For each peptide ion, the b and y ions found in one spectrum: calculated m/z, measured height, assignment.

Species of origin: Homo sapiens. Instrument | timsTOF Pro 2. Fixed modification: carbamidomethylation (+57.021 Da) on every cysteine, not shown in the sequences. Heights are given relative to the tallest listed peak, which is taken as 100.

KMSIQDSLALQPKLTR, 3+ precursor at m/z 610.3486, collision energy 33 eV
```text
1369.780, 26 y12
1087.582, 6 b10
974.498, 27 b9
926.578, 24 y8
903.460, 21 b8
855.541, 36 y7
790.376, 9 b7
742.457, 31 y6
703.344, 22 b6
685.394, 20 y12 2+
621.364, 6 y11 2+
614.398, 100 y5
588.317, 45 b5
563.851, 7 y10 2+
517.346, 17 y4
428.274, 15 y7 2+
395.692, 33 b7 2+
389.251, 41 y3
307.703, 33 y5 2+
276.167, 26 y2
```

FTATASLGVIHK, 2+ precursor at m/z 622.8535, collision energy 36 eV
```text
1097.631, 44 y11
996.584, 37 y10
925.547, 14 y9
824.499, 100 y8
753.462, 16 y7
666.430, 79 y6
553.346, 77 y5
492.245, 43 b5
421.208, 37 b4
397.256, 50 y3
320.160, 81 b3
284.172, 61 y2
```

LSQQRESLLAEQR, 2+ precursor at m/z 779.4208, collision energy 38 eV
```text
1255.664, 32 b11
1055.584, 42 b9
829.416, 13 b7
816.457, 29 y7
729.425, 32 y6
616.341, 26 y5
503.257, 68 y4
457.241, 100 b4
432.220, 15 y3
303.178, 28 y2
```

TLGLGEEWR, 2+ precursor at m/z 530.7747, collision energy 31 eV
```text
959.495, 10 y8
846.410, 100 y7
789.389, 26 y6
676.305, 40 y5
619.283, 17 y4
490.241, 13 y3
361.198, 22 y2
272.160, 12 b3
```